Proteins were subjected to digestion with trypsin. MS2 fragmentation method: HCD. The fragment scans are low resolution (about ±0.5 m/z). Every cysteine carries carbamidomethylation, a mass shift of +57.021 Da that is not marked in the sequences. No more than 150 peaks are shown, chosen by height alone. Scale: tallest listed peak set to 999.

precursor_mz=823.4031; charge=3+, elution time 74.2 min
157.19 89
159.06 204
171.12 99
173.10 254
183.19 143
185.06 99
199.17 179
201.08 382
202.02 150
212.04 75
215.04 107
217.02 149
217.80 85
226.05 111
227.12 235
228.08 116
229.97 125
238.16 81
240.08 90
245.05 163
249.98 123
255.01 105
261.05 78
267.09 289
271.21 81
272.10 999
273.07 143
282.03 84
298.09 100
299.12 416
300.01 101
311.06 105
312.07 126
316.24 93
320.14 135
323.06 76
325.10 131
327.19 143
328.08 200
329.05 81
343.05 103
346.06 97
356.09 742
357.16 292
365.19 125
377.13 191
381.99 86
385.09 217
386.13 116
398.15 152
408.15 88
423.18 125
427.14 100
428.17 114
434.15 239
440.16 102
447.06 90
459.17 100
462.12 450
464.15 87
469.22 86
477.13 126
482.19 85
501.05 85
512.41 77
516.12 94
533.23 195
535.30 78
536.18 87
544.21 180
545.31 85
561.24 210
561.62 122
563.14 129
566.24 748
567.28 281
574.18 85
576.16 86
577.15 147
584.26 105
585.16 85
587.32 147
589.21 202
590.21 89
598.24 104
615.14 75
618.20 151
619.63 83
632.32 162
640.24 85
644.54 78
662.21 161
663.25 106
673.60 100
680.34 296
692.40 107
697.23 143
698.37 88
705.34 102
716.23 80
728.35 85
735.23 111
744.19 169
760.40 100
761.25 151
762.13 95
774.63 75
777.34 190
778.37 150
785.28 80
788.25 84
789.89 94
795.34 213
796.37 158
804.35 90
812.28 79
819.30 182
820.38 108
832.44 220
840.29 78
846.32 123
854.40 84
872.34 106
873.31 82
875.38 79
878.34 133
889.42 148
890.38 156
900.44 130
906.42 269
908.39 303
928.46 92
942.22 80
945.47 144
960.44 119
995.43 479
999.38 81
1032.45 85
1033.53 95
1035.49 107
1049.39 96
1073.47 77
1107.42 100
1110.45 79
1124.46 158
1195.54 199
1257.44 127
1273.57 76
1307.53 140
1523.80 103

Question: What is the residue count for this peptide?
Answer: It has 23 residues.

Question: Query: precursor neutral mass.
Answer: 2467.187 Da, which is the difference m/z − 1.00728 multiplied by 3.

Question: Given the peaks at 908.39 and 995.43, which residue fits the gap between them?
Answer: A gap of 87.04 fits serine (S), residue mass 87.03.

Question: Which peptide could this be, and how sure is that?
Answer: TGLIPSNYVAEQAESIDNPLHEA (prob. 99%)

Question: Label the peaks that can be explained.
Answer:
272.10 → b3
566.24 → y5
356.09 → y3
995.43 → y9
201.08 → y2-H2O
908.39 → y8
680.34 → y6
567.28 → y5 13C
795.34 → y7
159.06 → b2
1195.54 → y11
777.34 → y7-H2O
662.21 → y12++ or y6-H2O
1124.46 → y10
890.38 → y8-H2O
945.47 → b9
846.32 → b8
598.24 → y11++
1107.42 → y10-NH3
928.46 → b9-NH3
469.22 → y4
482.19 → b5
812.28 → y15++
1273.57 → b12